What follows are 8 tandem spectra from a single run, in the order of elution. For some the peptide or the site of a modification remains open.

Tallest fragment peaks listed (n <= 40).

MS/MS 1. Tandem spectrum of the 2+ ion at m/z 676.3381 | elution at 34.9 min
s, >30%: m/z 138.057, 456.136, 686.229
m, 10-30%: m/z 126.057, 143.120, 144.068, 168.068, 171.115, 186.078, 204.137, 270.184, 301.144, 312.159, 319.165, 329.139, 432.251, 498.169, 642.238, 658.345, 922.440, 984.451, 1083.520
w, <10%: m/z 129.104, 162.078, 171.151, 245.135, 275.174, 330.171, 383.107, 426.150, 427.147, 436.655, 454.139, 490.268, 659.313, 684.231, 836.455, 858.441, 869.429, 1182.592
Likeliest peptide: DTLVTVNGEQM[+15.9949]K via the M+1 peak
Probability correct: 0.40
Fragment annotation:
| m/z | ion |
|---|---|
| 312.159 | b_3-H2O |
| 330.171 | b_3 |
| 922.440 | y_8 |

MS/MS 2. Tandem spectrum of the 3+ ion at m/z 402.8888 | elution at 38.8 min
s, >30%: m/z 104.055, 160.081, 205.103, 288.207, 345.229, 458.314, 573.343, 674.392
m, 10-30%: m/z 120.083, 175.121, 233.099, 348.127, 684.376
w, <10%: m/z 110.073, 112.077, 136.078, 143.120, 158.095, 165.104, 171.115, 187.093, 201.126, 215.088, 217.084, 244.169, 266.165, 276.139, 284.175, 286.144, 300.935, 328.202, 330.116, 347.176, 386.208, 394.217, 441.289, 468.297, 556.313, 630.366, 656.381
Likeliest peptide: no confident match

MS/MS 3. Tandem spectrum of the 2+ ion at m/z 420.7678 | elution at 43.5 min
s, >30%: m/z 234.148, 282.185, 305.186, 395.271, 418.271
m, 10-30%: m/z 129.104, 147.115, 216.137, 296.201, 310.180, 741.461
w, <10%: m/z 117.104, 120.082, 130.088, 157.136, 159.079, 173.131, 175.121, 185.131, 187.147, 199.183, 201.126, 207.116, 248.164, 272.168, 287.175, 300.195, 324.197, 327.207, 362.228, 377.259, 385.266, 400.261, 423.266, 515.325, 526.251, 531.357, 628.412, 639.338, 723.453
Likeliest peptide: VN[-17.0265]LIIASK
Probability correct: 0.75
Fragment annotation:
| m/z | ion |
|---|---|
| 129.104 | y_1-H2O |
| 130.088 | y_1-NH3 |
| 147.115 | y_1 |
| 157.136 | int(IA-CO) |
| 159.079 | int(AS) |
| 185.131 | int(IA) |
| 201.126 | y_4-NH3++ |
| 216.137 | y_2-H2O |
| 234.148 | y_2 |
| 282.185 | a_3 |
| 287.175 | y_3-H2O |
| 305.186 | y_3 |
| 310.180 | b_3 |
| 324.197 | int(N[-17.0265]LI) |
| 362.228 | y_7-H2O++ |
| 395.271 | a_4 |
| 400.261 | y_4-H2O |
| 418.271 | y_4 |
| 423.266 | b_4 |
| 531.357 | y_5 |
| 723.453 | y_7-H2O |
| 741.461 | y_7 |

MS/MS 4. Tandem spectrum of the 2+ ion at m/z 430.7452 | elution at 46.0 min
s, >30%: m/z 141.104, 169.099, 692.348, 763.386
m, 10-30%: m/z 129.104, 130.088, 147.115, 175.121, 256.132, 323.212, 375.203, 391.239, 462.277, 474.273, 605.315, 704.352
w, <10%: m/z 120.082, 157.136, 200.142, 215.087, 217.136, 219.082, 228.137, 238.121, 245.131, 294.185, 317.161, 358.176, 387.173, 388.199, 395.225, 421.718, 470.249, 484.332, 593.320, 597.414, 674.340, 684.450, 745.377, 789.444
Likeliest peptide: ALT[-18.0106]MAPFK
Probability correct: 0.90
Fragment annotation:
| m/z | ion |
|---|---|
| 120.082 | imm F |
| 129.104 | y_1-H2O |
| 130.088 | y_1-NH3 |
| 147.115 | y_1 |
| 157.136 | a_2 |
| 294.185 | y_2 |
| 391.239 | y_3 |
| 395.225 | y_7++ |
| 462.277 | y_4 |
| 470.249 | b_5 |
| 593.320 | y_5 |
| 789.444 | y_7 |

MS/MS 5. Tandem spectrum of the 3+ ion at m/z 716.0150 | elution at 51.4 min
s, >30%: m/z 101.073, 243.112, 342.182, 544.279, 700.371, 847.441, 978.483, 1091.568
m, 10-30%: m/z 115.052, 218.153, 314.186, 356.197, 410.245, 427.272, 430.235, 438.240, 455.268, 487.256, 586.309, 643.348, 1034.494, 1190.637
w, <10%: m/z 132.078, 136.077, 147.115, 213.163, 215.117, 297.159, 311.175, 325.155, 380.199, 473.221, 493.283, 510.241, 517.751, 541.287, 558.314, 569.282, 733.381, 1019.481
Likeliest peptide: unassigned

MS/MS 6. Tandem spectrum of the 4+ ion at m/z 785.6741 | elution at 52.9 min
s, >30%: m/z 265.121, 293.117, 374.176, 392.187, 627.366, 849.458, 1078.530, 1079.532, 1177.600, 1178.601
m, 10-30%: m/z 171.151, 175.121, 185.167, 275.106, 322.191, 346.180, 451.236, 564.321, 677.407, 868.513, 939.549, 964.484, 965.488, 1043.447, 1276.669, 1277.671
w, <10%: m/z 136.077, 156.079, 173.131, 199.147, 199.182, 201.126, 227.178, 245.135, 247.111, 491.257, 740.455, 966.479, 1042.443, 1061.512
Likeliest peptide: unknown

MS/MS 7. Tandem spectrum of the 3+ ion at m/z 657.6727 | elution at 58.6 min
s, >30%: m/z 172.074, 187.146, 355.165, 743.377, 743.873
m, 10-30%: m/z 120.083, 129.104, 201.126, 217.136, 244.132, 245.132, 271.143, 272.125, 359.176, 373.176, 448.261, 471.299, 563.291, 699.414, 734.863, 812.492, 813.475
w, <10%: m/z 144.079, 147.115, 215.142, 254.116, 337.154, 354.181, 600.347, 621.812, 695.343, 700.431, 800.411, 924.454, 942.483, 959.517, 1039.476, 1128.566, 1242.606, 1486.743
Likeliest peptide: NGVTIPFNWEHIN[+0.9840]GPFK
Probability correct: 0.90
Fragment annotation:
| m/z | ion |
|---|---|
| 120.083 | imm F |
| 129.104 | y_1-H2O |
| 144.079 | a_2 |
| 147.115 | y_1 |
| 172.074 | b_2 |
| 187.146 | int(TI-CO) |
| 201.126 | int(VT) |
| 215.142 | int(TI) |
| 217.136 | int(PF-CO) |
| 245.132 | int(PF) |
| 254.116 | b_3-NH3 |
| 271.143 | b_3 |
| 354.181 | b_4-H2O |
| 355.165 | b_4-NH3 |
| 359.176 | int(PFN) |
| 448.261 | y_4 |
| 563.291 | y_5 |
| 621.812 | y_10++ |
| 695.343 | y_11++ |
| 734.863 | y_12-H2O++ |
| 743.873 | y_12++ |
| 800.411 | y_13++ |
| 942.483 | y_8 |
| 1128.566 | y_9 |
| 1242.606 | y_10 |
| 1486.743 | y_12 |

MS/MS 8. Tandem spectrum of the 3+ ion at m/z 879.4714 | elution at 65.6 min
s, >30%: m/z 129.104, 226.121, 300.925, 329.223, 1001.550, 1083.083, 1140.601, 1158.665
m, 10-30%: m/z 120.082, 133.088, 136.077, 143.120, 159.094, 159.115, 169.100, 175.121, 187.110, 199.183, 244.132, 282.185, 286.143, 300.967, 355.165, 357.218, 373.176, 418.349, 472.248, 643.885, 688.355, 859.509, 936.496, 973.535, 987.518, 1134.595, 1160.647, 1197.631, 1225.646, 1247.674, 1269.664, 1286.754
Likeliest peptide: VSGLDYGAD[-18.0106]DYLVKPFAIEELLAR
Probability correct: 0.20
Next best: VSGLDYGADD[-18.0106]YLVKPFAIEELLAR (prob. 0.20)
Fragment annotation (best match):
| m/z | ion |
|---|---|
| 120.082 | imm F |
| 136.077 | imm Y |
| 159.115 | a_2 |
| 169.100 | b_2-H2O |
| 175.121 | y_1 |
| 187.110 | b_2 |
| 226.121 | b_3-H2O |
| 244.132 | b_3 |
| 286.143 | int(GLD) |
| 329.223 | a_4 |
| 357.218 | b_4 |
| 373.176 | int(SGLD) |
| 472.248 | b_5 |
| 643.885 | y_11++ |
| 1001.550 | y_18++ |
| 1083.083 | y_19++ |
| 1140.601 | y_20++ |
| 1158.665 | y_10 |
| 1225.646 | y_22++ |
| 1286.754 | y_11 |

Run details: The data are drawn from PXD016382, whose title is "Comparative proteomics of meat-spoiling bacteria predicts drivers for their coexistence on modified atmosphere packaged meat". Experimental condition: material: bacterial cells; medium: meat simulation medium; time: exponential growth phase. The peptides result from digestion with trypsin. Spectra were acquired by HCD fragmentation; the instrument was Q Exactive HF-X.